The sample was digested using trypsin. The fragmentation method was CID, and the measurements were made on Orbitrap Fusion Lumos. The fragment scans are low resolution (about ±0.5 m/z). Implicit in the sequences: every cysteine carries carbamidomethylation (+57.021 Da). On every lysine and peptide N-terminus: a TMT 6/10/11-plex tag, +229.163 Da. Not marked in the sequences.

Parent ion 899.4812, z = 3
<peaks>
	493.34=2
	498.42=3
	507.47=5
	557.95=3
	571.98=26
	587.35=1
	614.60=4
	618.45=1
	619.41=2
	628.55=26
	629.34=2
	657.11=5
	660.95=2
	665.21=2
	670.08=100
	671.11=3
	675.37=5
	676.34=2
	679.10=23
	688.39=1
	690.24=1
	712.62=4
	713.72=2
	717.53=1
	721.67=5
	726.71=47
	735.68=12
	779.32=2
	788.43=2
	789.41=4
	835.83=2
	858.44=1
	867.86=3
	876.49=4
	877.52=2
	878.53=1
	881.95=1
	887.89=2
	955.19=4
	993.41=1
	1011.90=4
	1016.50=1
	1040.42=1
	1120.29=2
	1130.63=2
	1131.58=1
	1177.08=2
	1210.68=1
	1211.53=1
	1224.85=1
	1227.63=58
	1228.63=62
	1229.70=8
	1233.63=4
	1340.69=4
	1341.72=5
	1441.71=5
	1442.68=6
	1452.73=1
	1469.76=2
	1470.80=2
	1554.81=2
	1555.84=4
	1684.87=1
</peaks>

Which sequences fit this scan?
ASAQTTSHELTIPNDLIGCIIGR
Estimated probability: 0.99

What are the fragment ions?
507.47 b8++, 571.98 b9++, 587.35 b4, 614.60 y11++, 628.55 b10++, 675.37 y6, 676.34 y6 isotope, 679.10 b11++, 688.39 b5, 721.67 y13++, 726.71 b12-H2O++, 735.68 b12++, 788.43 y7, 789.41 b6, 876.49 b7, 877.52 b7 isotope, 955.19 b16++, 1227.63 y11, 1233.63 b21++, 1340.69 y12, 1441.71 y13, 1469.76 b12, 1470.80 b12 isotope, 1554.81 y14

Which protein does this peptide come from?
Poly(rC)-binding protein 2 (PCBP2, Q15366), residues 283 to 305.